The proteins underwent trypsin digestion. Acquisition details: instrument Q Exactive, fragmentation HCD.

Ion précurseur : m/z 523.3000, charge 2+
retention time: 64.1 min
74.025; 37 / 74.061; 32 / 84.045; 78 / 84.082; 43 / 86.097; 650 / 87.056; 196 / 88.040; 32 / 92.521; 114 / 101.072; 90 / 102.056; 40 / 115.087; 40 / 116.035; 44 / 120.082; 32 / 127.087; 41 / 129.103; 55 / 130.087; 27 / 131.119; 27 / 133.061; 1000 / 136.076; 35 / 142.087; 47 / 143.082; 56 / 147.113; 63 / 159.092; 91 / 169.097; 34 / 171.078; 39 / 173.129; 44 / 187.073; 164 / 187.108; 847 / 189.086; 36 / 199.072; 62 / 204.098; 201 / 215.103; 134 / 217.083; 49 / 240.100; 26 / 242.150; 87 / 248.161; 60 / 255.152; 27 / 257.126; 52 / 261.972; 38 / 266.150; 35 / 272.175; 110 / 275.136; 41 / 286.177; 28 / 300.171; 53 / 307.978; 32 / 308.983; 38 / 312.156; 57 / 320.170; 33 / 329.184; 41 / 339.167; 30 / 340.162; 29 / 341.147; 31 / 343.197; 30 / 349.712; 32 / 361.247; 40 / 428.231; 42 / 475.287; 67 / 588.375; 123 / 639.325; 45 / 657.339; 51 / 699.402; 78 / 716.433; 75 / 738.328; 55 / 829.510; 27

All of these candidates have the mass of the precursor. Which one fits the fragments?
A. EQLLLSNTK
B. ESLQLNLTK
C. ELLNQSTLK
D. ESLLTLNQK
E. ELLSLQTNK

Best fit: B
A count of matched b and y ions gives 2 for A, 8 for B, 2 for C, 4 for D and 1 for E.

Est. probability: 99%
Ions assigned:
y1: 147.113
y2: 248.161
y3: 361.247
y4: 475.287
y5: 588.375
y6: 716.433
y7: 829.510
b2: 217.083
y1-H2O: 129.103
y1-NH3: 130.087
y5-NH3++: 286.177
y6-NH3: 699.402
y6-H2O++: 349.712
b2-H2O: 199.072
b3-H2O: 312.156
a1: 102.056
a2: 189.086
int(SLQ): 329.184
immonium T: 74.061
immonium E-H2O: 84.045
immonium K-NH3: 84.082
immonium L/I: 86.097
immonium N: 87.056
immonium Q: 101.072